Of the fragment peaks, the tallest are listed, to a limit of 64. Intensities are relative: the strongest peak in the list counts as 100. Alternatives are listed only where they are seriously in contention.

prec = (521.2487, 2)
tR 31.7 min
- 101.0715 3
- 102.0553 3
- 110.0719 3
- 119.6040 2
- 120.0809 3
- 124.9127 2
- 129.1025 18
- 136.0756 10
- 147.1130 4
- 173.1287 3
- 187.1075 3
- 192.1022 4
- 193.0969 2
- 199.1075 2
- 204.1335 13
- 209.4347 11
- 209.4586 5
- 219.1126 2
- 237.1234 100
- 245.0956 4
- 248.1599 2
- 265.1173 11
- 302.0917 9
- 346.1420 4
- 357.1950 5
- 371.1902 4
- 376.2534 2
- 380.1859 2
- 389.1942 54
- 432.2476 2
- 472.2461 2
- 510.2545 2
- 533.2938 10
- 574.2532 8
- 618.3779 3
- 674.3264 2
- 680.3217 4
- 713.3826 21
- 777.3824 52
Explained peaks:
m/z 147.1130: y1 +K
m/z 204.1335: y2 +G
m/z 432.2476: y4 +VE
m/z 533.2938: y5 +T
m/z 680.3217: y6 +M(ox)
m/z 777.3824: y7 +P
m/z 389.1942: y7^2+
m/z 265.1173: b2 +TY
m/z 129.1025: y1-18
m/z 187.1075: y2-17
m/z 713.3826: y7-64
m/z 357.1950: y7-64^2+
m/z 380.1859: y7-18^2+
m/z 237.1234: a2
m/z 245.0956: PM(ox) internal
m/z 346.1420: PM(ox)T internal
m/z 574.2532: PM(ox)TVE internal
m/z 102.0553: E immonium
m/z 136.0756: Y immonium
Candidate sequences:
1) TYPM(ox)TVEGK, 0.99
PTMs: oxidation on M4; Monoisotopic mass: 1040.4848 Da; Error: -1.9 ppm; Explained intensity: 82%; Cleavages seen: 6 of 8; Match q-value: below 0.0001; Species: Liquorilactobacillus hordei; Residues whose order the peaks leave open: T1-Y2, V6-E7

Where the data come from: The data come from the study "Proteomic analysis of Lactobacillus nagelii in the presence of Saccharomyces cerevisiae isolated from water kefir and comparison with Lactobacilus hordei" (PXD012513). Experimental condition: organism: Liquorilactobacillus hordei; strain: TMW 1.1822; material: whole culture cells; treatment: none (single culture); time: 10 hour; medium: water kefir medium. Enzyme: trypsin. Which instrument and fragmentation? Q Exactive HF and HCD.